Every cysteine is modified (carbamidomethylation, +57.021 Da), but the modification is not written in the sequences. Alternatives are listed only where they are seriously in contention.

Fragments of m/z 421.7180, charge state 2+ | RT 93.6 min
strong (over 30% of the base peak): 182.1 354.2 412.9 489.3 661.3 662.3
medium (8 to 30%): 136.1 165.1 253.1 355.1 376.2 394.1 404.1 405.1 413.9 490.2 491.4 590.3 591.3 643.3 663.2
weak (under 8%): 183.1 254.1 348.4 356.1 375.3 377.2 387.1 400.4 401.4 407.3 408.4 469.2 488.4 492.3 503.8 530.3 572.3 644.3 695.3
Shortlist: {"FDLLTAY": 0.99}
PTMs: none
Precursor mass error: -0.9 ppm
Explained intensity: 75%
Bond coverage: 5 of 6
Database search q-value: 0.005
Protein: Fe/S biogenesis protein NfuA (nfuA, P63022)
Residues: 58-64
Taxon: Escherichia coli
Precursor neutral mass: 841.421 Da
Stretches of unproven order: D2-L3
Marked peaks: imm. Y at 136.1 | y(1)-NH3 at 165.1 | y(1) at 182.1 | y(2) at 253.1 | y(3) at 354.2 | y(3) M+1 at 355.1 | b(3) at 376.2 | prec-H2O^2 at 412.9 | b(4) at 489.3 | b(4) M+1 at 490.2 | b(5)-H2O at 572.3 | b(5) at 590.3 | b(5) M+1 at 591.3 | b(6)-H2O at 643.3 | b(6) at 661.3 | b(6) M+1 at 662.3 | y(6) at 695.3

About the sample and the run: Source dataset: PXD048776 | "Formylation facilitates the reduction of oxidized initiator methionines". Derived from Escherichia coli. Experimental condition: method: C18 nanoLC, Orbitrap Fusion Lumos, positive mode, DDA CID. Proteolysis was carried out with trypsin. Peptide fragmentation: CID. The fragment scans are low resolution (about ±0.5 m/z).